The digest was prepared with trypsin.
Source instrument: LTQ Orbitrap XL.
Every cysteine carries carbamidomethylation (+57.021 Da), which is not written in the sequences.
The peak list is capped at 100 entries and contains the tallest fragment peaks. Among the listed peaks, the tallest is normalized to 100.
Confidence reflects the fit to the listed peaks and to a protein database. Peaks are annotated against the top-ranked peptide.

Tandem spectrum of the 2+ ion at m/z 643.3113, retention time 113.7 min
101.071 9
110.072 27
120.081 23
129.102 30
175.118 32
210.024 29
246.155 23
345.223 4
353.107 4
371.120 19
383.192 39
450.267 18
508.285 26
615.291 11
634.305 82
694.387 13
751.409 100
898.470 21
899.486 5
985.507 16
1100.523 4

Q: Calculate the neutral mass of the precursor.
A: Applying (m/z − 1.00728) × 2 yields 1284.608 Da.

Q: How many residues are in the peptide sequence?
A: 12 residues in total.

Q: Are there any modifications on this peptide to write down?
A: No.

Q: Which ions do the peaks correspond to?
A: 101.071 = a(1)+, 120.081 = imm. F, 175.118 = y(1)+, 345.223 = y(3)+, 371.120 = b(4)-NH3+, 508.285 = y(4)+, 634.305 = precursor-H2O++, 694.387 = y(6)+, 751.409 = y(7)+, 898.470 = y(8)+, 985.507 = y(9)+, 1100.523 = y(10)+

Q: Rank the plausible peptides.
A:
- QGDSFGSVYAVR, confident

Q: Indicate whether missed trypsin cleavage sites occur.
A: Missed cleavages: none.

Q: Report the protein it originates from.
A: DNA-binding transcriptional dual regulator (fnrA, Q88F34), residues 56 to 67.